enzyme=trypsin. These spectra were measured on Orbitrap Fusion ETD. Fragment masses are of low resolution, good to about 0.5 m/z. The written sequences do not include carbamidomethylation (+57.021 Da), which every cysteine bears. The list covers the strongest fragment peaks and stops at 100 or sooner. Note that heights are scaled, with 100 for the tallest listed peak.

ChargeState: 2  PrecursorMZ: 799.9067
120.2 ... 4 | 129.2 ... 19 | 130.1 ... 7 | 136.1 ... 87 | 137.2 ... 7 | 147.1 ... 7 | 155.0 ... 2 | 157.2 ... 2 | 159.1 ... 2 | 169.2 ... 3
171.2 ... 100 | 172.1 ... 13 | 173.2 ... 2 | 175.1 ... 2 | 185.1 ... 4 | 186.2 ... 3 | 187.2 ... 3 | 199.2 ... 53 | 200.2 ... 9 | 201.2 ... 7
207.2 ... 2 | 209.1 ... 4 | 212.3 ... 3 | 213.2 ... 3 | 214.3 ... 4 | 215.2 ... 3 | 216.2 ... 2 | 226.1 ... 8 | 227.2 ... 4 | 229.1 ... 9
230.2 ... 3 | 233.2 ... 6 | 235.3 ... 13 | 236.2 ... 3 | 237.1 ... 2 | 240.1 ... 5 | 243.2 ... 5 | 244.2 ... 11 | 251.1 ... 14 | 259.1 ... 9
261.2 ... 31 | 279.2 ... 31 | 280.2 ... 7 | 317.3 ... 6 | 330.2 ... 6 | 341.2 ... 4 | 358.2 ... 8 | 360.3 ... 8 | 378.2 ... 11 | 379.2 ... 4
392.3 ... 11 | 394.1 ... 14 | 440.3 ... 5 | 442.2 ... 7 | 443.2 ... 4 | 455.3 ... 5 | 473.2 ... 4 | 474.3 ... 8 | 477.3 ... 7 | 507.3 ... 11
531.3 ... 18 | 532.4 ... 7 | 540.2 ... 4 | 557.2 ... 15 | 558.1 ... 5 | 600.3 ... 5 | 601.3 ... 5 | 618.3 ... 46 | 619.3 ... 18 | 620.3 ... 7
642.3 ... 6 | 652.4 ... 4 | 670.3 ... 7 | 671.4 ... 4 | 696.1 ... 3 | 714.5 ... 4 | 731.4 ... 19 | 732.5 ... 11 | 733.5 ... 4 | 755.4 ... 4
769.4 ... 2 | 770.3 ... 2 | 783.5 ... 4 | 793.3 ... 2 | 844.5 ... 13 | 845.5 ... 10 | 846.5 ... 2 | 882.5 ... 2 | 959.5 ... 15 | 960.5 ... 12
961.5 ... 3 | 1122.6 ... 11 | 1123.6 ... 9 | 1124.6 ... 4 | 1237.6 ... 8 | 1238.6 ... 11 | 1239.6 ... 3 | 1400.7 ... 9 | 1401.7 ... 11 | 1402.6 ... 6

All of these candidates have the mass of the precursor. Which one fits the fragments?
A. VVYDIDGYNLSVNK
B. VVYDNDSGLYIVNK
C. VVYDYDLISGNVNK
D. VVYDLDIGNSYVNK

The answer is C.

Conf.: 0.99
Fragment annotation: y1 +K at 147.1, y2 +N at 261.2, y3 +V at 360.3, y4 +N at 474.3, y5 +G at 531.3, y6 +S at 618.3, y7 +I at 731.4, y8 +L at 844.5, y9 +D at 959.5, y10 +Y at 1122.6, y11 +D at 1237.6, y12 +Y at 1400.7, b2 +VV at 199.2, b4 +YD at 477.3, b6 +YD at 755.4, y1-H2O at 129.2, y2-H2O at 243.2, y2-NH3 at 244.2, y6-H2O at 600.3, y6-NH3 at 601.3, y7-NH3 at 714.5, a2 at 171.2, Imm-Y at 136.1, y5 iso1 at 532.4, y7 iso1 at 732.5, y10 iso1 at 1123.6